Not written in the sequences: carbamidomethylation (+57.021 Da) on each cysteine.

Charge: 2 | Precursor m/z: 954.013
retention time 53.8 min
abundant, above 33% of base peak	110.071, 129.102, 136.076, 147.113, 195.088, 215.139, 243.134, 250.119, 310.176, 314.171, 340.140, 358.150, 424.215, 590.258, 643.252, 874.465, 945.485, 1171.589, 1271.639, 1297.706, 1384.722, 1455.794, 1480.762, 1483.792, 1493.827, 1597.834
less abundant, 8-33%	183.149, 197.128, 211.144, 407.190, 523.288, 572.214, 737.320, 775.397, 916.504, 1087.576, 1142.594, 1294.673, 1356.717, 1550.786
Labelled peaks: y1-H2O at 129.102, Imm-Y at 136.076, y1 at 147.113, a2 at 215.139, b2 at 243.134, y2 at 310.176, b3 at 314.171, y3-NH3 at 407.190, y3 at 424.215, y4 at 523.288, b7 at 916.504, precursor-NH3^2+ at 945.485, b9 at 1142.594, b10 at 1271.639, y10 at 1294.673, b11 at 1384.722, a12 at 1455.794, y11 at 1480.762, b12 at 1483.792, b13 at 1597.834
Putative peptide: EIALWFRPEELVNYK (confidence 0.90)
Mods: none | Theoretical neutral mass: 1905.9989 Da | Matched intensity: 59% | Residues whose order the peaks leave open: E1-I2, F6-R7, P8-E9

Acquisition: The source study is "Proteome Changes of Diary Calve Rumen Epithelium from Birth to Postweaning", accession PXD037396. Taxonomy: Bos taurus. Recorded for this sample: strain: Holstein; material: rumen epithelium. Protein cleavage by trypsin. Which instrument and fragmentation? Q Exactive HF and HCD.